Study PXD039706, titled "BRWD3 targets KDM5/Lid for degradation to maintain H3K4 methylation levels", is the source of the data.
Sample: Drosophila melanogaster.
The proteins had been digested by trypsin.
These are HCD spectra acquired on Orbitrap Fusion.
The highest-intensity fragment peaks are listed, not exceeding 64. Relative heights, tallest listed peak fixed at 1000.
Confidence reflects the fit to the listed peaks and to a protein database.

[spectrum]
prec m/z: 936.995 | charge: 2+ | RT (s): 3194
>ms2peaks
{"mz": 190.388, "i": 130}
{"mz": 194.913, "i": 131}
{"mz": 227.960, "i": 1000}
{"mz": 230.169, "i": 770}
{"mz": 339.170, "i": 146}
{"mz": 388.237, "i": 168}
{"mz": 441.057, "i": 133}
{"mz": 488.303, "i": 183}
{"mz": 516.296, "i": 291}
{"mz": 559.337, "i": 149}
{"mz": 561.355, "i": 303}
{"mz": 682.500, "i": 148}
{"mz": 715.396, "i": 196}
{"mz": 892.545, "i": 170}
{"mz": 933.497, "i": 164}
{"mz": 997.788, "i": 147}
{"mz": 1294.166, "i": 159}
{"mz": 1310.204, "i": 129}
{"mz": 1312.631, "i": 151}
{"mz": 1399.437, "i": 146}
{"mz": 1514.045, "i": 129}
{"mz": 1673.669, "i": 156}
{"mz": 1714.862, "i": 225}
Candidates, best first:
* (+229.16)-TGQAAGFAYTDANK(+229.16) (0.90)
Matched intensity: 42% | Cleavages seen: 5 of 13 | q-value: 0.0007 | Measured neutral mass: 1871.975 Da | Order not shown by the fragments: T1-G2, A4-G6, F7-A8, Y9-D11, A12-K14
Identified fragments:
cleaved tag	230.169
b2+	388.237
a3+	488.303
b3+	516.296
y3+	561.355
b6+	715.396
b8+	933.497
b11+	1312.631